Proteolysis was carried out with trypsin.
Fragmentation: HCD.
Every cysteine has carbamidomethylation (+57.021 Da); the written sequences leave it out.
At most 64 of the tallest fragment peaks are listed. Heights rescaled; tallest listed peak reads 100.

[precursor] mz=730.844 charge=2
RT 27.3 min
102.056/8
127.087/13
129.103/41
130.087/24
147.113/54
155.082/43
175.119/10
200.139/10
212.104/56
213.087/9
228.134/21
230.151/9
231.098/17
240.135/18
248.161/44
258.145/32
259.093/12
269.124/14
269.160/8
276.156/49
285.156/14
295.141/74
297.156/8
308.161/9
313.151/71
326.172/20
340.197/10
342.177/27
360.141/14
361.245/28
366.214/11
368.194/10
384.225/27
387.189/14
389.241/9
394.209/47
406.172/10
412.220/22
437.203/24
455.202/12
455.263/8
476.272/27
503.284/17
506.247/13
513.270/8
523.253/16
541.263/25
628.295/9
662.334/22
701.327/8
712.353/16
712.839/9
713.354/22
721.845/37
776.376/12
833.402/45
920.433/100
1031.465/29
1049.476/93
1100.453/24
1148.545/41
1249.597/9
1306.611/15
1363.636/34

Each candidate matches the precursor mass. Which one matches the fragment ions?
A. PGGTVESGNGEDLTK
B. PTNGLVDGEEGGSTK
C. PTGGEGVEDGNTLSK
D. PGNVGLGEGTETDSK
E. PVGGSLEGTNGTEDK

The answer is A.

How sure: very high, 99%
Fragment ions: 147.113: y1, 248.161: y2, 361.245: y3, 476.272: y4, 662.334: y6, 776.376: y7, 833.402: y8, 920.433: y9, 1049.476: y10, 1148.545: y11, 1249.597: y12, 1306.611: y13, 1363.636: y14, 155.082: b2, 212.104: b3, 313.151: b4, 412.220: b5, 541.263: b6, 628.295: b7, 1100.453: b12, 129.103: y1-H2O, 130.087: y1-NH3, 230.151: y2-H2O, 1031.465: y10-H2O, 295.141: b4-H2O, 394.209: b5-H2O, 523.253: b6-H2O, 127.087: a2, 285.156: a4, 384.225: a5, 513.270: a6, 721.845: precursor-H2O(2+), 240.135: internal GTV-H2O, 258.145: internal GTV, 387.189: internal GTVE, 102.056: immonium E